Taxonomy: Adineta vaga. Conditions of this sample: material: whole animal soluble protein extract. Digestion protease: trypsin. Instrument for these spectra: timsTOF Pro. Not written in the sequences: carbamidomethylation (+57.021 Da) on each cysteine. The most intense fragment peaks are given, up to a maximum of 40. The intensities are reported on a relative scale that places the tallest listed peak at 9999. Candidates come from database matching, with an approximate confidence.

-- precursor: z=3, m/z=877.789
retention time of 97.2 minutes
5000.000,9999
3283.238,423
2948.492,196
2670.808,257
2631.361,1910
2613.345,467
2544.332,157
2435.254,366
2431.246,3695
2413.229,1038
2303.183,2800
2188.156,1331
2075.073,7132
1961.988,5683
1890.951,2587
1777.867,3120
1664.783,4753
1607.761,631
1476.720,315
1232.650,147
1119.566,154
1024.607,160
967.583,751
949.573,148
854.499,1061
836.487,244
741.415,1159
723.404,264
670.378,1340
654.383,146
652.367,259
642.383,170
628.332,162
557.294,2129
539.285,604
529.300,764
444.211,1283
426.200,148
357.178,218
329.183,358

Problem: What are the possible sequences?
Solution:
  SLQDIIAILGMDELSDDDKLTVAR [secure]

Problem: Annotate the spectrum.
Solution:
| m/z | ion |
|---|---|
| 1119.566 | y10 |
| 1232.650 | y11 |
| 1476.720 | y13 |
| 1607.761 | y14 |
| 1664.783 | y15 |
| 1777.867 | y16 |
| 1890.951 | y17 |
| 1961.988 | y18 |
| 2075.073 | y19 |
| 2188.156 | y20 |
| 2303.183 | y21 |
| 2431.246 | y22 |
| 2544.332 | y23 |
| 329.183 | b3 |
| 444.211 | b4 |
| 557.294 | b5 |
| 670.378 | b6 |
| 741.415 | b7 |
| 854.499 | b8 |
| 967.583 | b9 |
| 1024.607 | b10 |
| 2413.229 | y22-H2O |
| 426.200 | b4-H2O |
| 539.285 | b5-H2O |
| 652.367 | b6-H2O |
| 723.404 | b7-H2O |
| 836.487 | b8-H2O |
| 949.573 | b9-H2O |
| 529.300 | a5 |
| 642.383 | a6 |
| 2631.361 | precursor |
| 357.178 | internal LQD |

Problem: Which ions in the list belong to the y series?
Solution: y10, y11, y13, y14, y15, y16, y17, y18, y19, y20, y21, y22 and y23.

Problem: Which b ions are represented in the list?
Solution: b3, b4, b5, b6, b7, b8, b9 and b10.

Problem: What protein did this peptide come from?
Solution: ATP synthase subunit beta (EDS130_LOCUS9591, A0A813ZAF3, Adineta ricciae), residues 450 to 473 (other genes whose proteins hold it: 7).